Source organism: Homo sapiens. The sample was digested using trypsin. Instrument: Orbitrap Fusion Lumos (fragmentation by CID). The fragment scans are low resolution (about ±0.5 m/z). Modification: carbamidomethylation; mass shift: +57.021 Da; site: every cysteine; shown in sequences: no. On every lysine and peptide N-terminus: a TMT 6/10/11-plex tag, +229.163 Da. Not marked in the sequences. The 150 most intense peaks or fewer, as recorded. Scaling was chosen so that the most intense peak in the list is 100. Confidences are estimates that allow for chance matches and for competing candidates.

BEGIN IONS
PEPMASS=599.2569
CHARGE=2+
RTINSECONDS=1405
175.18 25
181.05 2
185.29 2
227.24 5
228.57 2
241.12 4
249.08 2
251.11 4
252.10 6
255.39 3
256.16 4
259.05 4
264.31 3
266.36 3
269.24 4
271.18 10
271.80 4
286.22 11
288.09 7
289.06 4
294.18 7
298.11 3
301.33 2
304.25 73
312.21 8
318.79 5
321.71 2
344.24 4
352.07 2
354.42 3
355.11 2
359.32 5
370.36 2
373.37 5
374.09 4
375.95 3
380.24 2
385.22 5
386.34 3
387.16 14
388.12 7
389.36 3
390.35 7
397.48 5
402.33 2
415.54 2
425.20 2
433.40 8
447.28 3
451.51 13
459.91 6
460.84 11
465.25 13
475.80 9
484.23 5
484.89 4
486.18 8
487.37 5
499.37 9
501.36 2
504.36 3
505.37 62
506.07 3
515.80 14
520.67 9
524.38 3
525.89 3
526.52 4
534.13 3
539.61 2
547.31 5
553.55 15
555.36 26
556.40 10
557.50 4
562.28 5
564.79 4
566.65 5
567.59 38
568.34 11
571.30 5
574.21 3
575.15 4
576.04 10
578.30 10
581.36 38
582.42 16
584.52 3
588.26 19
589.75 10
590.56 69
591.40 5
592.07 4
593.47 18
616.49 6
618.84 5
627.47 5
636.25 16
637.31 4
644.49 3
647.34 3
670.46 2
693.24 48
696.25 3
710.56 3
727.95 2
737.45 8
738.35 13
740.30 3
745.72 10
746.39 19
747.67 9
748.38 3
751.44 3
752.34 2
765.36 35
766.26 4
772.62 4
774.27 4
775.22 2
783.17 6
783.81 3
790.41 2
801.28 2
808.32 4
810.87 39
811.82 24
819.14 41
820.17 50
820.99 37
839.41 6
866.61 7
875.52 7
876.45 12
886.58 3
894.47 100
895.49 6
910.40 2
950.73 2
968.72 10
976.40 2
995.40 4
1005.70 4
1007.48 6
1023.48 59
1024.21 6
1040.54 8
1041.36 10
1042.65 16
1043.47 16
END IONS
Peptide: CDMEEER, 95%
Modified residues: only the fixed ones
Chemical formula: C43[13C]4H77N12[15N]O19S2
Precursor error: -1.0 ppm
Explained intensity: 35%
Source protein: Ras-related protein Rab-3B (RAB3B, P20337)
Species: Homo sapiens
Order taken from the database: none
Assignments:
y(1) 175.18
y(2)-H2O 286.22
y(2) 304.25
b(1) 390.35
y(3) 433.40
b(2) 505.37
y(4) 562.28
precursor-H2O^2 590.56
b(3) 636.25
b(3)+i 637.31
y(5) 693.24
b(4) 765.36
b(4)+i 766.26
y(6)-H2O 790.41
b(5)-H2O 876.45
b(5) 894.47
b(5)+i 895.49
b(6) 1023.48